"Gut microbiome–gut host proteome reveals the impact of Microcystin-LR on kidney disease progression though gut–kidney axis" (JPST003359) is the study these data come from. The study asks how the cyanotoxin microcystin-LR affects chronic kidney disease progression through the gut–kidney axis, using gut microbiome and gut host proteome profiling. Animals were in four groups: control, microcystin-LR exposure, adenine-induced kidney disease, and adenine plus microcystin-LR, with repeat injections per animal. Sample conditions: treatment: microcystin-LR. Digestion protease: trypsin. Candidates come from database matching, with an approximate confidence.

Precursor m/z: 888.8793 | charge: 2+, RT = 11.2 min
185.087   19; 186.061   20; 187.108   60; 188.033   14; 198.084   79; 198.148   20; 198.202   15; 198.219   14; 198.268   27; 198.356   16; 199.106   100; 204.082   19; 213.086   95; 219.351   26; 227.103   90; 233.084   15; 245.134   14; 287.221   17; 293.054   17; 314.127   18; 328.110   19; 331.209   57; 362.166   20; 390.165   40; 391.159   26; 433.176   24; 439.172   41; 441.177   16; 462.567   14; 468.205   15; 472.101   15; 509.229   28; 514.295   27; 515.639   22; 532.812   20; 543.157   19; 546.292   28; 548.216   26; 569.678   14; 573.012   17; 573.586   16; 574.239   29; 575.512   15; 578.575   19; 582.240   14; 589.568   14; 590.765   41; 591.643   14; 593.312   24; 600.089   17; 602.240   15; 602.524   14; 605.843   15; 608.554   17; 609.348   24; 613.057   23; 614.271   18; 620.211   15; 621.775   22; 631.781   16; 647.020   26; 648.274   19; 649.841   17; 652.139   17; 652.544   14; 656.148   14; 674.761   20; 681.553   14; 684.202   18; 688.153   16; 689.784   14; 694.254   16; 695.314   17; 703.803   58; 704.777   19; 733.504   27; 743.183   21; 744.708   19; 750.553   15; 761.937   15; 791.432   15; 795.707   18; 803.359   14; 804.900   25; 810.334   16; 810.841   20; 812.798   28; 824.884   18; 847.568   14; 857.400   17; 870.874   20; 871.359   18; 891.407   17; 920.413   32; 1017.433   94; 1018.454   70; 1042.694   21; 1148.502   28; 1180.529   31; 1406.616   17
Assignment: GTPDPEYPGDSDQSGVR 90%
Formula: C73H109N21O31
Share of listed intensity explained: 18%
Cleavages seen: 7 of 16
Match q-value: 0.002
Precursor neutral mass: 1775.744 Da
Peaks accounted for:
ion	m/z
y3 +GVR	331.21
y5 +QS	546.29
y9	920.41
y10 +P	1017.43
y10++	509.23
y11 +Y	1180.53
y11++	590.77
y13 +PE	1406.62
y13++	703.80
b5	468.21
b8 +EYP	857.40
y11-NH3++	582.24
y13-NH3++	695.31